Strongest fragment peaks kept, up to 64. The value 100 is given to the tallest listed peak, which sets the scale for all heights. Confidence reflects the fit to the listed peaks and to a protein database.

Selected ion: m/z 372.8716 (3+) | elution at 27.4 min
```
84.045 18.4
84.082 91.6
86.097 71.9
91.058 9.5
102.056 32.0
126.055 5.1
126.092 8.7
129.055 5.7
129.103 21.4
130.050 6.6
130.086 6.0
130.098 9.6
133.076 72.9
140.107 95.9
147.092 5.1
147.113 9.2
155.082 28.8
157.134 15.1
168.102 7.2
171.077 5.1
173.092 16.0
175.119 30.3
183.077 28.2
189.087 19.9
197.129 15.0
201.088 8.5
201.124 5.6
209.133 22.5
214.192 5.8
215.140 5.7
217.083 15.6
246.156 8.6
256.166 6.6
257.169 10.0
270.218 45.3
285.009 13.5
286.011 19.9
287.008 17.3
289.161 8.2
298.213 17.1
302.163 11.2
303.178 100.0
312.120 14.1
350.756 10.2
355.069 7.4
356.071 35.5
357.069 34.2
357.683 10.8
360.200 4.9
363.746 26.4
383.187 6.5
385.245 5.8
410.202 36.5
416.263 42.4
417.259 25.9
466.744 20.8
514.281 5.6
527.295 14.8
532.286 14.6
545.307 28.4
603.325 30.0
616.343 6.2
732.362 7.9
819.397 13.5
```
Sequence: K(prop)LSEADNRK
Assignment confidence: 90%
Calculated mass: 1115.5935 Da | Precursor error: -0.5 ppm | Matched intensity: 39% | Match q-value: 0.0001 | Protein: Translocon-associated protein subunit gamma (SSR3, Q9UNL2) | Measured neutral mass: 1115.593 Da
Matched peaks:
```
84.045 18.4 imm(E-H2O)
84.082 91.6 imm(K-NH3)
86.097 71.9 imm(L/I)
91.058 9.5 unassigned
102.056 32.0 imm(E)
126.055 5.1 unassigned
126.092 8.7 unassigned
129.055 5.7 unassigned
129.103 21.4 y1-H2O
130.050 6.6 unassigned
130.086 6.0 y1-NH3
130.098 9.6 unassigned
133.076 72.9 unassigned
140.107 95.9 unassigned
147.092 5.1 unassigned
147.113 9.2 y1
155.082 28.8 unassigned
157.134 15.1 a1
168.102 7.2 unassigned
171.077 5.1 unassigned
173.092 16.0 unassigned
175.119 30.3 unassigned
183.077 28.2 unassigned
189.087 19.9 unassigned
197.129 15.0 unassigned
201.088 8.5 unassigned
201.124 5.6 unassigned
209.133 22.5 y3++
214.192 5.8 unassigned
215.140 5.7 unassigned
217.083 15.6 unassigned
246.156 8.6 unassigned
256.166 6.6 unassigned
257.169 10.0 unassigned
270.218 45.3 a2
285.009 13.5 unassigned
286.011 19.9 unassigned
287.008 17.3 unassigned
289.161 8.2 unassigned
298.213 17.1 b2
302.163 11.2 y5++
303.178 100.0 unassigned
312.120 14.1 unassigned
350.756 10.2 unassigned
355.069 7.4 unassigned
356.071 35.5 unassigned
357.069 34.2 unassigned
357.683 10.8 y6-H2O++
360.200 4.9 unassigned
363.746 26.4 unassigned
383.187 6.5 unassigned
385.245 5.8 b3
410.202 36.5 y7++
416.263 42.4 unassigned
417.259 25.9 y3
466.744 20.8 y8++
514.281 5.6 unassigned
527.295 14.8 unassigned
532.286 14.6 y4
545.307 28.4 unassigned
603.325 30.0 y5
616.343 6.2 unassigned
732.362 7.9 y6
819.397 13.5 y7
```

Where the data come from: The sample was prepared from Homo sapiens. Total extracts run on SDS-PAGE; histone and SNAP-H3.3 bands excised, propionylated, trypsin digested, C8 StageTip cleaned; C18 nanoLC 50-min gradient, Q Exactive HF DDA top10. The peptides come from proteins digested with trypsin. The instrument in this experiment was Q Exactive HF; ions were fragmented by HCD.